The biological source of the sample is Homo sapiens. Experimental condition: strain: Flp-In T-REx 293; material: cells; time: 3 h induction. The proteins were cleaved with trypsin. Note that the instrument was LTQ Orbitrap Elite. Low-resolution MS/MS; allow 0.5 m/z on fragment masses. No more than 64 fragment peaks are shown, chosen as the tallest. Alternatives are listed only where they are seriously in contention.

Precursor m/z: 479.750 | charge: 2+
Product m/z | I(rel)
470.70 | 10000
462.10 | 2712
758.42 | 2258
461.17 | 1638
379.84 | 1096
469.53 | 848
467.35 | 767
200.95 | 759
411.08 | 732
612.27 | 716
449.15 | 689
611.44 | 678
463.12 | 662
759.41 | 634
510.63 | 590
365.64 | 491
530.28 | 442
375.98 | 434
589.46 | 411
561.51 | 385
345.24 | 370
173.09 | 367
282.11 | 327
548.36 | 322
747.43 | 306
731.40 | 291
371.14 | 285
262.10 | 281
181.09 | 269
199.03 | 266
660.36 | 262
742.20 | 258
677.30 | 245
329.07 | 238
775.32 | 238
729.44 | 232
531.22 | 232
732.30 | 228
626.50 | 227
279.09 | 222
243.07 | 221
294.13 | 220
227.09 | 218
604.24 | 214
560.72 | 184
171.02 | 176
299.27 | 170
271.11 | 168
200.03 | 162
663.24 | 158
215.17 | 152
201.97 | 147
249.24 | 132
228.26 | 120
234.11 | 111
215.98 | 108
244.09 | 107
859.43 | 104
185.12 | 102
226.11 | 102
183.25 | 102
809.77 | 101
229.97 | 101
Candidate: AEFTVETR[Label:13C(6)]
Certainty: 0.99
Could also be: none found
Modifications: a heavy SILAC label on R8 | Cleavages seen: 6 of 7 | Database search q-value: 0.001 | Species: Homo sapiens | Order not fixed by the main ion series: A1-E2
Labelled peaks:
181.09,y1 +R[Label:13C(6)]
282.11,y2 +T
411.08,y3 +E
611.44,y5 +TV
758.42,y6 +F
379.84,y6(2+)
200.95,b2 +AE
449.15,b4 +FT
548.36,b5 +V
677.30,b6 +E
530.28,b5-H2O
173.09,a2
470.70,parent-H2O(2+)
759.41,y6 M+1